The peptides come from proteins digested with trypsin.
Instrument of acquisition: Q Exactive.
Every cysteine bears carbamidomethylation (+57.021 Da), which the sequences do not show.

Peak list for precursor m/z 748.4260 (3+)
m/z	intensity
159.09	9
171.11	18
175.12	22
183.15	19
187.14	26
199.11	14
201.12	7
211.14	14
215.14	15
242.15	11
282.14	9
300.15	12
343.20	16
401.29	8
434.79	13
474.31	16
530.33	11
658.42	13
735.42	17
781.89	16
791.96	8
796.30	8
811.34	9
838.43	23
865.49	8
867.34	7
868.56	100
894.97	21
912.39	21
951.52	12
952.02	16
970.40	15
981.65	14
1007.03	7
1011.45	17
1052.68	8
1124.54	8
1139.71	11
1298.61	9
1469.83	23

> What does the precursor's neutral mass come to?
With 1.00728 as the proton mass, (m/z − 1.00728) × 3 = 2242.256 Da.

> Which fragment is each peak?
175.12 -> y1 +R | 401.29 -> y3 +II | 530.33 -> y4 +E | 658.42 -> y5 +K | 868.56 -> y7 +PL | 434.79 -> y7++ | 981.65 -> y8 +L | 1052.68 -> y9 +A | 1139.71 -> y10 +S | 1469.83 -> y14 | 735.42 -> y14++ | 791.96 -> y15++ +I | 865.49 -> y16++ +F | 211.14 -> b2 +LP | 183.15 -> a2 | 171.11 -> int. IG | 199.11 -> int. PT | 282.14 -> int. PTT-H2O | 300.15 -> int. PTT

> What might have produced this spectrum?
LPTTTFIGGSESALPLKEIIR [0.99]

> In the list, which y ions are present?
y1, y3, y4, y5, y7, y8, y9, y10, y14, y15 and y16.

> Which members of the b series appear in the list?
b2.

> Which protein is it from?
2-oxoglutarate dehydrogenase complex component E1 (ogdha, A0A8C4HLG5), residues 224 to 244.